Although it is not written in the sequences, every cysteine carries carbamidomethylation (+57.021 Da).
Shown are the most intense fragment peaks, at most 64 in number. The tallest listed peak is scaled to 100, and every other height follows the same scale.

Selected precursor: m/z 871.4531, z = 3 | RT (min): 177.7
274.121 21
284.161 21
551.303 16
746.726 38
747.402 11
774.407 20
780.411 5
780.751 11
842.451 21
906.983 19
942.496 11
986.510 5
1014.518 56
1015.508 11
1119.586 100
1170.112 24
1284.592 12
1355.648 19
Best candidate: ICTPLGSAEGLTPVDGVTLRGDLDR (fairly confident)
Mods: only the fixed ones
Theoretical neutral mass: 2611.3276 Da
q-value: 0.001
Order taken from the database: I1-C2, P4-L5, G6-S7, A8-E9, G10-D15, G16-R25
Explained peaks: y22(2+) at 1119.586; y20(2+) at 1014.518; y22(3+) at 746.726; y23(2+) at 1170.112; y16(2+) at 842.451; b2 at 274.121; y10(2+) at 551.303; y18(2+) at 942.496; y23(3+) M+1 at 780.751; y23(3+) at 780.411

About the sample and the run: The sample was obtained from Pseudomonas putida KT2440. Recorded for this sample: strain: PaW85 (KT2440 isogenic); material: whole cells; genotype: wild type; medium: M9 glucose + casamino acids; time: mid-log phase. Digestion enzyme: trypsin. For these measurements the instrument was LTQ Orbitrap XL.